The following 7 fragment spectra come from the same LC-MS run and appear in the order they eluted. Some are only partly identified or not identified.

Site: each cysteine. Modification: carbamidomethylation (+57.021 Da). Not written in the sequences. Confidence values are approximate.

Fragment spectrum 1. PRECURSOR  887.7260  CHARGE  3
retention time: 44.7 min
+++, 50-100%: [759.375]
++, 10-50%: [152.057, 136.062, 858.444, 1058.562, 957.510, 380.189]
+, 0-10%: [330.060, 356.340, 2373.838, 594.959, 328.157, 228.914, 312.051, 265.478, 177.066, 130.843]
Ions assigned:
759.375 y7+
380.189 y7++
858.444 y8+ +V
957.510 y9+ +V
1058.562 y10+ +T
Potential peptides: {"S[+79.9663]PGPNHTSNSSNASNATVVPQNSSAR": "35%", "SPGPNHTSNSSNAS[+79.9663]NATVVPQNSSAR": "5%", "SPGPNHTS[+79.9663]NSSNASNATVVPQNSSAR": "5%", "SPGPNHTSNSS[+79.9663]NASNATVVPQNSSAR": "5%"}

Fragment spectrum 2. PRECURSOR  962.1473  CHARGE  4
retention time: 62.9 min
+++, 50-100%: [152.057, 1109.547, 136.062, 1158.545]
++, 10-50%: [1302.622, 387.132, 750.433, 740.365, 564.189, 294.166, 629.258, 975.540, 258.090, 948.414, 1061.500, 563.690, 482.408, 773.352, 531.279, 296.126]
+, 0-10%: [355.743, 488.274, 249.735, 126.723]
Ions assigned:
750.433 y6+
975.540 y8+ +PQ
488.274 y8++
1061.500 y19++
1158.545 y21++ +PP
294.166 b2+ +RH
1109.547 y21-H3PO4++
1302.622 y24-H3PO4++
629.258 b5-H3PO4+
563.690 b9-H2O++
564.189 b9-NH3++
258.090 PC internal
387.132 PCE internal
Potential peptides: {"RHS[+79.9663]S[+79.9663]VSDSQPCEPPSVGTEYSQGAS[+79.9663]PQPQHQLK": "20%", "RHS[+79.9663]SVSDS[+79.9663]QPCEPPSVGTEYSQGAS[+79.9663]PQPQHQLK": "5%"}

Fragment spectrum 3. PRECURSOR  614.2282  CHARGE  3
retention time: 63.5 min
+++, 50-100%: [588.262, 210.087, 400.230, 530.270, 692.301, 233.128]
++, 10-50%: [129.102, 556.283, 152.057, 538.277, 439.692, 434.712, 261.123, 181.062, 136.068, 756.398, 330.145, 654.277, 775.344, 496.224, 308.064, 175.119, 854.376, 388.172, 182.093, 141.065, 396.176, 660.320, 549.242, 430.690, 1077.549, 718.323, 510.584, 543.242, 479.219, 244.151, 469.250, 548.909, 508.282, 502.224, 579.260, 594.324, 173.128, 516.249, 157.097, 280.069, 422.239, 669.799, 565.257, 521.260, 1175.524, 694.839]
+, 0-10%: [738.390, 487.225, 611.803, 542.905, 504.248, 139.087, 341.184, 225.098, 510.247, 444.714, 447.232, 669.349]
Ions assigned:
175.119 y1+ +R
400.230 y3+ +PQ
854.376 y7+
496.224 y8++ +H
1175.524 y10+ +PS
588.262 y10++
669.799 y11++ +Y
718.323 y12++ +P
479.219 y12+++
469.250 y4-H3PO4+
556.283 y5-H3PO4+
756.398 y7-H3PO4+
447.232 y8-H3PO4++
1077.549 y10-H3PO4+
579.260 y10-H2O++
141.065 b2-H3PO4+
308.064 b3-H3PO4+
Potential peptides: {"S[+79.9663]AS[+79.9663]PYPSHSLSS[+79.9663]PQR": "95%"}
Modifications: phosphorylation on S1, phosphorylation on S3 and phosphorylation on S12
Monoisotopic mass: 1839.6631 Da
Intensity explained: 31%

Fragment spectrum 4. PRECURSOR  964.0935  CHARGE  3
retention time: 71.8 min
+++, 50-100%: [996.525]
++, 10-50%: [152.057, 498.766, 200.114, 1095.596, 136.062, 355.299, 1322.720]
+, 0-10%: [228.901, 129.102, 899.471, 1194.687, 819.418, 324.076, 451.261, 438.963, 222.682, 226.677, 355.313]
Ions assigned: nothing assigned
Potential peptides: unidentified

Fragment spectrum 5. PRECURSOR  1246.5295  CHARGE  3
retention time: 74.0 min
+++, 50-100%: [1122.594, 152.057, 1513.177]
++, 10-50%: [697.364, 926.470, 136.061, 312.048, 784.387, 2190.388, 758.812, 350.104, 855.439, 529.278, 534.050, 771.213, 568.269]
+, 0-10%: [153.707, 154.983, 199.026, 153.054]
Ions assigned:
529.278 y5+
697.364 y7+ +PA
784.387 y8+ +S
855.439 y9+ +A
926.470 y10+ +A
1122.594 y12+ +PV
1513.177 y30-H3PO4++
Potential peptides: {"SPASAEAPGDSGERSEGEAMEICS[+79.9663]EPVAASPAPAGER at M+1": "20%", "SPASAEAPGDS[+79.9663]GERSEGEAMEICSEPVAASPAPAGER at M+1": "20%", "SPASAEAPGDSGERS[+79.9663]EGEAMEICSEPVAASPAPAGER at M+1": "15%"}

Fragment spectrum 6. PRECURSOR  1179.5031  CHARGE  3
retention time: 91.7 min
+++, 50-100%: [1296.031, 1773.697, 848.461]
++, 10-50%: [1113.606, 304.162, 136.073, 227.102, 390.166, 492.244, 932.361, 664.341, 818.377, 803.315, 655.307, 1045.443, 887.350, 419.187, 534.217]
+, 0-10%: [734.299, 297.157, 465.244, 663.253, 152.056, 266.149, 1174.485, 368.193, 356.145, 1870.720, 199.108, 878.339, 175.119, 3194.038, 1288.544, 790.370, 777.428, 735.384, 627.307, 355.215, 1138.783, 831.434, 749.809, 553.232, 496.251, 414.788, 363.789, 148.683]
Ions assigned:
175.119 y1+ +R
304.162 y2+ +E
419.187 y3+ +D
534.217 y4+ +D
663.253 y5+ +E
734.299 y6+ +A
777.428 b9+
848.461 b10+ +A
1113.606 b13+ +PPA
803.315 y7-H3PO4+
932.361 y8-H3PO4+
1045.443 y9-H3PO4+
1174.485 y10-H3PO4+
1773.697 y15-H3PO4+
887.350 y15-H3PO4++
1296.031 y22-H3PO4++
831.434 b10-NH3+
199.108 PE-CO internal
227.102 PE internal
266.149 PAP internal
297.157 PAQ internal
356.145 PEE internal
368.193 APAQ internal
390.166 PEY internal
465.244 PAPAQ internal
492.244 PPAPE internal
496.251 PAQAGA internal
553.232 PEYY internal
655.307 PPAPEY internal
136.073 immonium Y
Potential peptides: {"LAPAPAQAGAPPAPEYYPEEDEELES[+79.9663]AEDDER": "90%"}
Modifications: phosphorylation on S26
Monoisotopic mass: 3535.4828 Da
Intensity explained: 85%

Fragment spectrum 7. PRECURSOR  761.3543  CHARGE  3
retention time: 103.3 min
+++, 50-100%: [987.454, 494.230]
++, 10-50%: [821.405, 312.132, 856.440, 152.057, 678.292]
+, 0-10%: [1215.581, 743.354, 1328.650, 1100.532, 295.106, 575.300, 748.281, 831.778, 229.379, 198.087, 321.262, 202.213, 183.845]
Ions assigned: nothing assigned
Potential peptides: unassigned

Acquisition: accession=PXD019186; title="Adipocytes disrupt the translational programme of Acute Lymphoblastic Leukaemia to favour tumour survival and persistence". Sample source (organism): Homo sapiens. The study asks how bone marrow adipocytes change the signalling of acute lymphoblastic leukaemia cells. Nalm-6 cells were co-cultured with 3T3-L1 adipocytes or pre-adipocytes for 24 or 72 h, then profiled by label-free phosphoproteomics. There were two biological replicates per condition, each injected twice. Sample details: strain: Nalm-6; material: leukaemia cells isolated from co-culture; health: acute lymphoblastic leukaemia; medium: RPMI 1640 with 10% FBS; extract: phosphopeptides (TiO2 enrichment). Peptides were generated by digestion with trypsin. Data were collected on Q Exactive.